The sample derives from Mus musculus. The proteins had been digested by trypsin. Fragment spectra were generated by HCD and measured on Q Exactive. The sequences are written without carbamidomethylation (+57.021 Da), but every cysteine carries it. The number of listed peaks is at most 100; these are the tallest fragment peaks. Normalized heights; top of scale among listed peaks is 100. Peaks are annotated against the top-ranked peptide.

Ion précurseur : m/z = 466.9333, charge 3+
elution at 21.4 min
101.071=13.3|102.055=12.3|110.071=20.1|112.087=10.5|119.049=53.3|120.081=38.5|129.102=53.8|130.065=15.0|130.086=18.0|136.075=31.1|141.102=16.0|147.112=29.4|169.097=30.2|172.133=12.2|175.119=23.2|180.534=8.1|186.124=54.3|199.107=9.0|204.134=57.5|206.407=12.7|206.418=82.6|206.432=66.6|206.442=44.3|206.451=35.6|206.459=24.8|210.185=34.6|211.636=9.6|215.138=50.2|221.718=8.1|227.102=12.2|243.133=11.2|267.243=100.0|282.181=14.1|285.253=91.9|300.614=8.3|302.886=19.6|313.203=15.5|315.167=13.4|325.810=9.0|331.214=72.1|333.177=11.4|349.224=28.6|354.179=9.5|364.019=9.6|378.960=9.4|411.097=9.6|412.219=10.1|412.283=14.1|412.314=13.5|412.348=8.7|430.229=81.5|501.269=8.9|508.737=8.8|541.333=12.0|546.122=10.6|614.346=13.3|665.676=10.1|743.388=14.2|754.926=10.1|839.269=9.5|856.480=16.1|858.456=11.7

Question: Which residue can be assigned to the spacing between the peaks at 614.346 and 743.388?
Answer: With a residue mass of 129.043, glutamate (E) matches the gap of 129.042.

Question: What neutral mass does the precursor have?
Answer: A neutral mass of 1397.778 Da follows from (m/z − 1.00728) × 3.

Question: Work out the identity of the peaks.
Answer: [(101.071, "immonium Q"), (102.055, "immonium E"), (129.102, "y1-H2O"), (130.086, "y1-NH3"), (147.112, "y1"), (186.124, "y2-H2O"), (204.134, "y2"), (315.167, "y3-H2O"), (333.177, "y3"), (412.219, "b4-H2O"), (430.229, "b4"), (614.346, "y6"), (743.388, "y7"), (856.480, "b8")]

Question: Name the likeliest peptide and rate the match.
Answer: TQSLLLEAIPEGK (prob. 99%)

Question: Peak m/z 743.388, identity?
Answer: The ion y7 accounts for m/z 743.388: the last 7 residues (EAIPEGK), charge 1+.